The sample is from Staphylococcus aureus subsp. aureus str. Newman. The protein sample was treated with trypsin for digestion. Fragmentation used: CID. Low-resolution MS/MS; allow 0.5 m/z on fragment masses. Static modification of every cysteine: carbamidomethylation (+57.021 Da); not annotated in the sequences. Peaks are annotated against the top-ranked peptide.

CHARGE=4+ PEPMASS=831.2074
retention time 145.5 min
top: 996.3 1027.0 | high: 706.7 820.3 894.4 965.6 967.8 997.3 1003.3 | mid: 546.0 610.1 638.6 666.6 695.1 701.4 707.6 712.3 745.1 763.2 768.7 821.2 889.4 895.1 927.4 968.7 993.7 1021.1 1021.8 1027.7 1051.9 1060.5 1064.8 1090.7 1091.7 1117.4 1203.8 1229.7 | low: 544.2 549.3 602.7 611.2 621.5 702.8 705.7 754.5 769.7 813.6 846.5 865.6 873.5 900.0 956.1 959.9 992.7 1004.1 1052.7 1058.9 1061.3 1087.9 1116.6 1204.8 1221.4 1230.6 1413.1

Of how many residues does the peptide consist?
Number of residues: 30.

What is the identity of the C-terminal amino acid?
Lysine, i.e. K.

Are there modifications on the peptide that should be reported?
Yes, record a heavy SILAC label on K30.

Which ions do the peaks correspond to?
{"y(5)": 549.3, "y(13)(2+)": 706.7, "y(14)(2+)": 763.2, "y(16)(2+)": 894.4, "y(17)(2+)": 967.8, "y(18)(2+)": 996.3, "y(19)(2+)": 1060.5, "y(20)(2+)": 1116.6, "y(26)(3+)": 965.6, "y(27)(3+)": 1003.3, "y(28)(3+)": 1027.0, "b(5)": 544.2, "b(8)": 865.6, "b(10)": 1090.7, "b(10)(2+)": 546.0, "b(11)": 1203.8, "b(12)(2+)": 666.6, "b(13)(2+)": 695.1, "b(14)(2+)": 768.7, "b(17)(2+)": 956.1, "b(11)+i": 1204.8}

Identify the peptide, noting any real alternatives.
MIALDLHAPQIQGFFDIPIDHLMGVPILAK[+8.0142]
How sure: 0.99

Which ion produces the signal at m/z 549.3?
m/z: 549.3 | Ion: y(5) | Description: the last 5 residues (PILAK), charge 1+

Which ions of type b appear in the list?
b5, b8, b10, b11, b12, b13, b14 and b17.

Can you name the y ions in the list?
y5, y13, y14, y16, y17, y18, y19, y20, y26, y27 and y28.